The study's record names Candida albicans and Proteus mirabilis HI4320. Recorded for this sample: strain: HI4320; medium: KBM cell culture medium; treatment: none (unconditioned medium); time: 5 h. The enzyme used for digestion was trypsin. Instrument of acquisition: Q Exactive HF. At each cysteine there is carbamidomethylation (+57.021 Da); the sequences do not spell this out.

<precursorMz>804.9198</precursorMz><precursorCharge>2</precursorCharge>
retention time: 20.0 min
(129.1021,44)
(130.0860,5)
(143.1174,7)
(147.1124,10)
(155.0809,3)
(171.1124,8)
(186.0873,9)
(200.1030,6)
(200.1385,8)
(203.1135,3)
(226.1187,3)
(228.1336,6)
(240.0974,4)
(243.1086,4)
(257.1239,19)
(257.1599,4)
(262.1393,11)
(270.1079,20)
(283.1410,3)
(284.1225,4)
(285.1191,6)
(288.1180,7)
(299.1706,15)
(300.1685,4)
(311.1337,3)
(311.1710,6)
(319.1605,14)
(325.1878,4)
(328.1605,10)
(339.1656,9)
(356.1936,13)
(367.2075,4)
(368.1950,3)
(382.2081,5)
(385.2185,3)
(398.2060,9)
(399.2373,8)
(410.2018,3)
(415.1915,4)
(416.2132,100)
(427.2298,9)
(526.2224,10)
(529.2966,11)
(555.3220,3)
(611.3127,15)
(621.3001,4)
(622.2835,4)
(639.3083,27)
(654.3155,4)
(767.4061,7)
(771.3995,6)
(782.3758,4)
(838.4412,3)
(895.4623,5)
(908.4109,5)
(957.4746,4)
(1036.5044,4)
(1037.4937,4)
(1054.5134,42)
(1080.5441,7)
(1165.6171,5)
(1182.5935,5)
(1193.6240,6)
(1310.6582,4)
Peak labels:
y1: 147.1124
y2: 262.1393
y3: 319.1605
y4: 416.2132
y5: 529.2966
y8: 771.3995
y11: 1054.5134
y14: 1310.6582
b2: 171.1124
b3: 299.1706
b4: 356.1936
b5: 427.2298
b6: 555.3220
b9: 838.4412
b10: 895.4623
b12: 1080.5441
b13: 1193.6240
y1-H2O: 129.1021
y1-NH3: 130.0860
y4-H2O: 398.2060
y11-H2O: 1036.5044
y11-NH3: 1037.4937
b4-NH3: 339.1656
b5-NH3: 410.2018
a2: 143.1174
a5: 399.2373
PG internal: 155.0809
QG internal: 186.0873
AQ internal: 200.1030
AK internal: 200.1385
GGQ internal: 243.1086
AQG internal: 257.1239
GAK internal: 257.1599
PGD internal: 270.1079
PGE internal: 284.1225
AQGA internal: 328.1605
QGAK internal: 385.2185
PGEGGQ internal: 526.2224
Likeliest peptide: VAQGAKPGEGGQLPGDK
Probability: 0.99
Mods: none
Molecular formula: C68H113N21O24
Calculated mass: 1607.8267 Da
Error: -1.0 ppm
Matched intensity: 75%
Backbone bonds with an ion: 12 of 16
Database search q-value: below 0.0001
Species: Proteus mirabilis
Residues whose order the peaks leave open: V1-A2, P7-E9, G11-Q12